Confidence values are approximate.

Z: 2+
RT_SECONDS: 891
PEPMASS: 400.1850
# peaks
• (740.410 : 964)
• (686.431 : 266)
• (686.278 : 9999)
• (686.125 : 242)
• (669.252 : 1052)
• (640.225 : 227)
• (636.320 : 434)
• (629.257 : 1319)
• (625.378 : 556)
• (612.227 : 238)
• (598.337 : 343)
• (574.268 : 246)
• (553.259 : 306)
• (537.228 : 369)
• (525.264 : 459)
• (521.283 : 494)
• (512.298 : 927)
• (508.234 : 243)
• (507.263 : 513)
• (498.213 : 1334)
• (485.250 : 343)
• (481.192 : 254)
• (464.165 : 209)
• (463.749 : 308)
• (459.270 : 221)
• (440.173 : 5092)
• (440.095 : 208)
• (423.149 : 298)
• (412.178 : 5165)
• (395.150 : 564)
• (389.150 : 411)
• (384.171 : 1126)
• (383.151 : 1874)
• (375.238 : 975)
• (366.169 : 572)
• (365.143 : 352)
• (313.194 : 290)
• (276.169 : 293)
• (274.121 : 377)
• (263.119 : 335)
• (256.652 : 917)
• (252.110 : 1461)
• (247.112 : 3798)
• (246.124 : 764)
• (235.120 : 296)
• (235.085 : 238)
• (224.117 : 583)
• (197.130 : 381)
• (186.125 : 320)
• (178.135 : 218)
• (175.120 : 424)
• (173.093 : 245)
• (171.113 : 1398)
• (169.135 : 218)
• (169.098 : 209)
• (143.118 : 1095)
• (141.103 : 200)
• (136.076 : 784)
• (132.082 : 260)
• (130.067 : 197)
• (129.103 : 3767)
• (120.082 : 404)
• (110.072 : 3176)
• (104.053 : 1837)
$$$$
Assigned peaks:
247.112 → y2
384.171 → y3
498.213 → y4
629.257 → y5
686.278 → y6
171.113 → b2
553.259 → b5
481.192 → y4-17
612.227 → y5-17
669.252 → y6-17
143.118 → a2
525.264 → a5
224.117 → int NH-28
235.120 → int HP
252.110 → int NH
383.151 → int MNH
440.173 → int GMNH
104.053 → imm(M)
110.072 → imm(H)
Proposed peptides: {"LGMNHPM": "very high"}
Calculated mass: 798.3517 Da; Error: +4.7 ppm; Intensity explained: 58%; Bond coverage: 5 of 6; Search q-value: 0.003; Stretches of unproven order: P6-M7

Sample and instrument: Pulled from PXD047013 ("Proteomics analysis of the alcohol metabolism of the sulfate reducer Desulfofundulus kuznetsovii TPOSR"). organism=Desulfofundulus sp. TPOSR. The sample: strain: TPOSR (DSM 110707); genome: GCF_011393055.1; material: cells; time: mid-exponential phase. Proteins were digested with trypsin. Spectra from Orbitrap Exploris 480, fragmentation method HCD.